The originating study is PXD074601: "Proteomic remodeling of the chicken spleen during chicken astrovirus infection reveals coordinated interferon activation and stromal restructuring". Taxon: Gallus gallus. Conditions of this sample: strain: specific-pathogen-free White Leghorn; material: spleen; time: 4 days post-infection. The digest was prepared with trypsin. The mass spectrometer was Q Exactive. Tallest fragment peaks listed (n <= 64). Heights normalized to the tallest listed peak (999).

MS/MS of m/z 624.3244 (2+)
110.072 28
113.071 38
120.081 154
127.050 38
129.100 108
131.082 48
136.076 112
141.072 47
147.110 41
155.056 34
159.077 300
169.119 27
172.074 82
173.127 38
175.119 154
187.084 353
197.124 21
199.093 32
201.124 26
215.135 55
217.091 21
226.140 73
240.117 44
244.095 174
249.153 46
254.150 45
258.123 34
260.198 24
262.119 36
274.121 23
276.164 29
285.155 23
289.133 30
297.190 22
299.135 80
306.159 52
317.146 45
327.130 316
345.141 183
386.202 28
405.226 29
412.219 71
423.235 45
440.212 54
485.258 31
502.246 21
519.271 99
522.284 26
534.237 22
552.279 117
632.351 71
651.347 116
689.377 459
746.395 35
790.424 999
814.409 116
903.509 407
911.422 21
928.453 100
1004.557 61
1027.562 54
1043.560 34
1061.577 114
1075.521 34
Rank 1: DAGTITGLNVMR
Probability: 0.99
Monoisotopic mass: 1246.6340 Da
Precursor error: +0.2 ppm
Explained intensity: 59%
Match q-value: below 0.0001
Order not shown by the fragments: D1-A2
Peak labels:
110.072 28 n/a
113.071 38 n/a
120.081 154 n/a
127.050 38 n/a
129.100 108 n/a
131.082 48 n/a
136.076 112 n/a
141.072 47 n/a
147.110 41 n/a
155.056 34 n/a
159.077 300 a2
169.119 27 n/a
172.074 82 n/a
173.127 38 n/a
175.119 154 y1
187.084 353 n/a
197.124 21 n/a
199.093 32 n/a
201.124 26 n/a
215.135 55 n/a
217.091 21 n/a
226.140 73 n/a
240.117 44 n/a
244.095 174 b3
249.153 46 n/a
254.150 45 n/a
258.123 34 n/a
260.198 24 n/a
262.119 36 n/a
274.121 23 n/a
276.164 29 n/a
285.155 23 GLN internal
289.133 30 y2-17
297.190 22 n/a
299.135 80 n/a
306.159 52 y2
317.146 45 a4
327.130 316 b4-18
345.141 183 b4
386.202 28 TGLN internal
405.226 29 y3
412.219 71 n/a
423.235 45 n/a
440.212 54 b5-18
485.258 31 n/a
502.246 21 y4-17
519.271 99 y4
522.284 26 y10-18^2
534.237 22 n/a
552.279 117 n/a
632.351 71 y5
651.347 116 n/a
689.377 459 y6
746.395 35 n/a
790.424 999 y7
814.409 116 n/a
903.509 407 y8
911.422 21 n/a
928.453 100 n/a
1004.557 61 y9
1027.562 54 n/a
1043.560 34 y10-18
1061.577 114 y10
1075.521 34 n/a
Further peaks fit a co-eluting peptide: GNFNYVEFTR (2+), giving y2 276.16, y3 423.24, y4 552.28, y5 651.35, y6 814.41, y7 928.45, y8 1075.52